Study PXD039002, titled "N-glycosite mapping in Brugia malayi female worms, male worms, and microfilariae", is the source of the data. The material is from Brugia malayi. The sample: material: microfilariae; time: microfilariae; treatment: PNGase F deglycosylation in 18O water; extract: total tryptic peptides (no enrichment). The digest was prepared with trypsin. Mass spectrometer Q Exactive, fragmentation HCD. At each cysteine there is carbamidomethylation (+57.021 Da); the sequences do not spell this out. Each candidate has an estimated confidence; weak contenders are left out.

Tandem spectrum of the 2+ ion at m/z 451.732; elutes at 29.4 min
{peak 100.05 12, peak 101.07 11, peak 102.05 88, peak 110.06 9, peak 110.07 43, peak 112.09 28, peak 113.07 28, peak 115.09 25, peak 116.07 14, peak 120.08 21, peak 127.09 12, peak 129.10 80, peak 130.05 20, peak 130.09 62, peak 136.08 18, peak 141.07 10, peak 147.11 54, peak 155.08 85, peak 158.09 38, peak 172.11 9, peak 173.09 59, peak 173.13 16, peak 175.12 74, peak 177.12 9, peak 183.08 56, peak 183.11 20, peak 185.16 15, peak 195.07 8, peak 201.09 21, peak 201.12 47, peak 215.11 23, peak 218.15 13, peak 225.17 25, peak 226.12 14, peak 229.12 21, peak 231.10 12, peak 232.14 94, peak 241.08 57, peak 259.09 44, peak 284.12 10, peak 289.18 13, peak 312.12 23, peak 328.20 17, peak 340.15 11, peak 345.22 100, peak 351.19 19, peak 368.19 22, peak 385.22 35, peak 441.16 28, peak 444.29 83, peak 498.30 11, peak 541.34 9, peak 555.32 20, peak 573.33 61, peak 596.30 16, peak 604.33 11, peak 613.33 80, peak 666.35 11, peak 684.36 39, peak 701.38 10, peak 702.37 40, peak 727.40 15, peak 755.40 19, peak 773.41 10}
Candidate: EAEEVLGR
How sure: 99%
Modified residues: none | Chemical formula: C37H63N11O15 | Share of listed intensity explained: 55% | Observed mass: 901.449 Da
Fragment assignments: 102.05 a1, 112.09 R-NH3 immonium, 158.09 y1-NH3, 173.09 a2, 175.12 y1, 183.08 b2-H2O, 201.09 b2, 201.12 int(EV-CO), 215.11 y2-NH3, 229.12 int(EV), 231.10 int(EE-CO), 232.14 y2, 241.08 int(EE-H2O), 259.09 int(EE), 312.12 b3-H2O, 328.20 y3-NH3, 345.22 y3, 441.16 b4-H2O, 444.29 y4, 555.32 y5-H2O, 573.33 y5, 684.36 y6-H2O, 702.37 y6, 755.40 y7-H2O, 773.41 y7
Probable second peptide in the scan: RLDLDAAK (2+), giving 147.11 y1, 218.15 y2, 289.18 y3, 385.22 b3, 498.30 b4, 613.33 b5